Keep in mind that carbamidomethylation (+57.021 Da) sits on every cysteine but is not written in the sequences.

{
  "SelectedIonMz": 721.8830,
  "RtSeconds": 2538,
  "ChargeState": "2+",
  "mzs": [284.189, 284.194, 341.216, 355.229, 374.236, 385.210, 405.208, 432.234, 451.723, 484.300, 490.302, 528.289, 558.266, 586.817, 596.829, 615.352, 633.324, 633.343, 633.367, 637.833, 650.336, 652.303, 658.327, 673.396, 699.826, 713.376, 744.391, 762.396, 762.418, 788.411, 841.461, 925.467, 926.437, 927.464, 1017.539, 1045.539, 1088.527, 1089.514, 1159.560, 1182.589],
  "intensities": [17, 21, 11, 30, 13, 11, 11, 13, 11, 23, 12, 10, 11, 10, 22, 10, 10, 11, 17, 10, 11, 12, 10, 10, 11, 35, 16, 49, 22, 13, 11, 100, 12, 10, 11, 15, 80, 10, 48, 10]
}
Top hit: LGIAYYETSALNK 0.99
Mods: none
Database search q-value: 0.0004
From protein: Roadblock/LAMTOR2 domain-containing protein (NEF87_002141, A0ABY6HTH6)
Species: Candidatus Lokiarchaeum
Order taken from the database: L1-I3, T8-A10, N12-K13
Matched peaks: y3+ 374.236, y6+ 633.367, y7+ 762.396, y8+ 925.467, y9+ 1088.527, y10+ 1159.560, b3+ 284.194, b4+ 355.229, b11+ 1182.589, y6-H2O+ 615.352, y7-H2O+ 744.391, parent-NH3++ 713.376

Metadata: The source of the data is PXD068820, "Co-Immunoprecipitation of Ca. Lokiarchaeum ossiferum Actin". The sample originates from Candidatus Lokiarchaeum ossiferum. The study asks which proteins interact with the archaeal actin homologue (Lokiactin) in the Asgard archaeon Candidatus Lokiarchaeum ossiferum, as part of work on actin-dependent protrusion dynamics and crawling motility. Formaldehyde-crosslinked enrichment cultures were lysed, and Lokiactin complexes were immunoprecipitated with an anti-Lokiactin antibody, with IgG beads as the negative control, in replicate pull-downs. Conditions of this sample: material: formaldehyde-crosslinked cell lysate; treatment: IgG beads (control); extract: immunoprecipitation, on-bead digest. For digestion, trypsin was used. The instrument was timsTOF HT.